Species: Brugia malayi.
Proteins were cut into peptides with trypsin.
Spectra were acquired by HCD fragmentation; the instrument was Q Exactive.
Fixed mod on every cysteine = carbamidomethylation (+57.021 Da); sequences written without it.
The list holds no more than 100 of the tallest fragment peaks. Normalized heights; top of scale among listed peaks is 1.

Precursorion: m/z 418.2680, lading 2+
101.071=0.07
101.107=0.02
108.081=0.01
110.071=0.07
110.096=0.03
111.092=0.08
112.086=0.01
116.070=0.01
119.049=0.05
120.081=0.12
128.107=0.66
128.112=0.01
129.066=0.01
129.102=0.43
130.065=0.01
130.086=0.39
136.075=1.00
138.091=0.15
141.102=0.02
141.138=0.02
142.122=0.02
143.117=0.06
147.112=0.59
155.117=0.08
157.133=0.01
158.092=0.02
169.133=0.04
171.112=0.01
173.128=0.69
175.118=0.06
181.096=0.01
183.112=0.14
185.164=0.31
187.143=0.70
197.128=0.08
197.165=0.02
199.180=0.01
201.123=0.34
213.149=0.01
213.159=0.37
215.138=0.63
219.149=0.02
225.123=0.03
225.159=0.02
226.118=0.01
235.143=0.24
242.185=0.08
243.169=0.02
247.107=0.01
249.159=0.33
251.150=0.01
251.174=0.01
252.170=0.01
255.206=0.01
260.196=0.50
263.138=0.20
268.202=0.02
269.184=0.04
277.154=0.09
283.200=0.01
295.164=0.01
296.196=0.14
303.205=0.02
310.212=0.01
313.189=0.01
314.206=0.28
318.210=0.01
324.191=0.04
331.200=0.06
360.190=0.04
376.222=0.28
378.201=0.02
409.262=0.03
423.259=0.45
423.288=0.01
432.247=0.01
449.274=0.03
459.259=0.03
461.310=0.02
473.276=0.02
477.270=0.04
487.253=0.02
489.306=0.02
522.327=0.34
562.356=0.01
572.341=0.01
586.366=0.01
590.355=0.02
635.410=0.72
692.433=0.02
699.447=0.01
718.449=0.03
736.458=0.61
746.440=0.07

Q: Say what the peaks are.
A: 147.112 is y1, 260.196 is y2, 423.259 is y3, 522.327 is y4, 635.410 is y5, 318.210 is y5++, 736.458 is y6, 201.123 is b2, 314.206 is b3, 129.102 is y1-H2O, 130.086 is y1-NH3, 242.185 is y2-H2O, 243.169 is y2-NH3, 718.449 is y6-H2O, 183.112 is b2-H2O, 296.196 is b3-H2O, 173.128 is a2, 409.262 is precursor-H2O++, 185.164 is internal LV-CO, 187.143 is internal TL-CO, 197.128 is internal TL-H2O, 213.159 is internal LV, 215.138 is internal TL, 235.143 is internal VY-CO, 249.159 is internal YL-CO, 263.138 is internal VY, 277.154 is internal YL, 376.222 is internal LVY, 477.270 is internal TLVY, 489.306 is internal LVYL, 101.107 is immonium K, 136.075 is immonium Y

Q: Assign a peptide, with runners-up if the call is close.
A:
1. VTLVYLK, probability 99%

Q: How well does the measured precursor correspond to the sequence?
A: Since the calculated m/z is 418.2680, the error works out to -0.1 ppm.

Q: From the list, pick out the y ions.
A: y1, y2, y3, y4, y5 and y6.